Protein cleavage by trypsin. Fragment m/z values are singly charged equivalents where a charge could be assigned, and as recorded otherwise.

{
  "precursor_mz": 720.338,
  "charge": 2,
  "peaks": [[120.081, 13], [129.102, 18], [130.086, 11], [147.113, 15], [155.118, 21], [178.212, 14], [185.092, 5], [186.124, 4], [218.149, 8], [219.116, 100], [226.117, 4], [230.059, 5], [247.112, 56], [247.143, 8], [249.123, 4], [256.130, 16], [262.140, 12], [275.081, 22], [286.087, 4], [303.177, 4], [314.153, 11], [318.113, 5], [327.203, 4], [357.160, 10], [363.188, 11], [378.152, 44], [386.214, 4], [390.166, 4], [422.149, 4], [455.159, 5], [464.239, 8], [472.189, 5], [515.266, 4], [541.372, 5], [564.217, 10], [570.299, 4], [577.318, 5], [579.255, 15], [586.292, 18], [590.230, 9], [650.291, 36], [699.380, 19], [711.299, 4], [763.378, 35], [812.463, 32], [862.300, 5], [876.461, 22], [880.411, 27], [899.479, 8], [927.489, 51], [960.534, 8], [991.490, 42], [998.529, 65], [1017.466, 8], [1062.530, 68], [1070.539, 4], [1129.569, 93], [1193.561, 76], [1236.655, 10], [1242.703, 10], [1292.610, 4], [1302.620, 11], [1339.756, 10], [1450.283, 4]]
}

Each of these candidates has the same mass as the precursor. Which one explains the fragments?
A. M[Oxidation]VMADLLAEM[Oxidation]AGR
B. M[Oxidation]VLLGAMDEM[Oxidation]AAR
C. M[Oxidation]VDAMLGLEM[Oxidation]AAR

Answer: A (M[Oxidation]VMADLLAEM[Oxidation]AGR). Ion types: b and y; matched: 11 for A, 3 for B and 6 for C.

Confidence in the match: almost certain
What each peak is: y3 (303.18) | y5 (579.26) | y6 (650.29) | y7 (763.38) | y8 (876.46) | y9 (991.49) | y10 (1062.53) | y11 (1193.56) | b2 (247.11) | b3 (378.15) | b5 (564.22) | y4-CH4SO (386.21) | y6-CH4SO (586.29) | y7-CH4SO (699.38) | y8-CH4SO (812.46) | y9-CH4SO (927.49) | y10-CH4SO (998.53) | y11-CH4SO (1129.57) | b3-CH4SO (314.15) | a2 (219.12) | MAD internal (318.11)